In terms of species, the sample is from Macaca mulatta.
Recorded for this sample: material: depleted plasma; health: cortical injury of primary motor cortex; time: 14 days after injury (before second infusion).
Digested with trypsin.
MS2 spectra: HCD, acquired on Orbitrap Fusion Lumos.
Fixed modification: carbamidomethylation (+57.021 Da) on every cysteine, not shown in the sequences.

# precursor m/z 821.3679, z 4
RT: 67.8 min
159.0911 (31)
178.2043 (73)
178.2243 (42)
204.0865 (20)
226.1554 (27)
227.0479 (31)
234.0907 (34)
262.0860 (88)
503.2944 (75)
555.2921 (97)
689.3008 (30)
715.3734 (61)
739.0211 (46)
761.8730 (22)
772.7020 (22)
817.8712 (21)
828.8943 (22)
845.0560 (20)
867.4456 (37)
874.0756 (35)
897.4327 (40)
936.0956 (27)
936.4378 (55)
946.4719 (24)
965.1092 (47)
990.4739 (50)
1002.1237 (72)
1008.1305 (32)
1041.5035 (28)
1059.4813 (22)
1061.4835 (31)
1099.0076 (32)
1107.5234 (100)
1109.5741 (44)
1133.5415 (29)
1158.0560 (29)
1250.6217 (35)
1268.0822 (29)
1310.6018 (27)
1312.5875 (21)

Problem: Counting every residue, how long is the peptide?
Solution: 27 residues.

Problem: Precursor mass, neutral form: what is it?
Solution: Neutral mass = 4 × (m/z − 1.00728) = 3281.442 Da.

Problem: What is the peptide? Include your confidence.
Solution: TCQSWSSMTPHWHQRTTEYYPDGGLTR (99%)

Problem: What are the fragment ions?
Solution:
m/z 159.0911: immonium W
m/z 234.0907: a2
m/z 262.0860: b2
m/z 503.2944: y5
m/z 715.3734: y7
m/z 828.8943: y14 2+
m/z 845.0560: y21 3+
m/z 874.0756: y22 3+
m/z 897.4327: y15 2+
m/z 936.0956: y23 3+
m/z 936.4378: y23 3+ 13C
m/z 965.1092: y24 3+
m/z 990.4739: y16 2+
m/z 1041.5035: y9
m/z 1099.0076: y18-NH3 2+
m/z 1107.5234: y18 2+
m/z 1158.0560: y19 2+
m/z 1310.6018: y22 2+

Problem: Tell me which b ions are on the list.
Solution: b2.

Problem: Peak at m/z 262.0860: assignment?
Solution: Peak m/z 262.0860 -> b2: the first 2 residues (TC), charge 1+.

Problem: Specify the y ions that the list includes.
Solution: y5, y7, y9, y14, y15, y16, y18, y19, y21, y22, y23 and y24.

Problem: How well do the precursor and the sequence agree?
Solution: Theoretical m/z 821.3675; mass error +0.5 ppm.